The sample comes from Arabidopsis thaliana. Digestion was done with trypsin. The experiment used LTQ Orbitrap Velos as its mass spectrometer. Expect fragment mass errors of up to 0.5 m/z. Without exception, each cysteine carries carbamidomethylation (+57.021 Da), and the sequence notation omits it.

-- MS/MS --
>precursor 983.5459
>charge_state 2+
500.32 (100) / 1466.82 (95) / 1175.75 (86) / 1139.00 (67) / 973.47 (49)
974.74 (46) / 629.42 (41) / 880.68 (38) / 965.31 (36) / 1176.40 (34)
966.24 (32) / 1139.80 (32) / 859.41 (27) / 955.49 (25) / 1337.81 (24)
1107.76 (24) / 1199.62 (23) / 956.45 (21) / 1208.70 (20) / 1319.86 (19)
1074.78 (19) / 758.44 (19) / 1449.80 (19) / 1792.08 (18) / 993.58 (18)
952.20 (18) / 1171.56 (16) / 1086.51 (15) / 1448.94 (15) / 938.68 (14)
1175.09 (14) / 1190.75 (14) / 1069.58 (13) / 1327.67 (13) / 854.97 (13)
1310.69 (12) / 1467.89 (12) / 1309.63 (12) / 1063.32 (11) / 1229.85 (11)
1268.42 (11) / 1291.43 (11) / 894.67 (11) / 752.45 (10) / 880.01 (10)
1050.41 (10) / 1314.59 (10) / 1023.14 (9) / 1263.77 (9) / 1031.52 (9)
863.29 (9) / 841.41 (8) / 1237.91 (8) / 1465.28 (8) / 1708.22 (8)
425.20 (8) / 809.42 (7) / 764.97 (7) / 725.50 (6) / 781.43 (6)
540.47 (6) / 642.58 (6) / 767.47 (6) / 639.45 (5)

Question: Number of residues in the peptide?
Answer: 17 residues long.

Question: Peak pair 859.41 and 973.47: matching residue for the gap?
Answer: It works out to 114.06, which fits asparagine (N) (residue mass 114.04).

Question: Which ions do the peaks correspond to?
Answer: y4 = 500.32, y5 = 629.42, y6 = 758.44, y7 = 859.41, y8 = 973.47, y9 = 1086.51, y10 = 1199.62, y11 = 1327.67, b5 = 540.47, b6 = 639.45, b7 = 767.47, b8 = 880.68, b9 = 993.58, b10 = 1107.76, b11 = 1208.70, b12 = 1337.81, b13 = 1466.82, b16 = 1792.08, y7-H2O = 841.41, y8-H2O = 955.49, y9-NH3 = 1069.58, y11-NH3 = 1310.69, b11-H2O = 1190.75, b12-H2O = 1319.86, b13-H2O = 1448.94, b13-NH3 = 1449.80, p-H2O++ = 974.74, b13 iso1 = 1467.89

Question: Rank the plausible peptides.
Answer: IVDVLVQLLNTEEPVER (confidence 99%)

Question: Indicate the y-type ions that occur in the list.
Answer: y4, y5, y6, y7, y8, y9, y10 and y11.

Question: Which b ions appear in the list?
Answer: b5, b6, b7, b8, b9, b10, b11, b12, b13 and b16.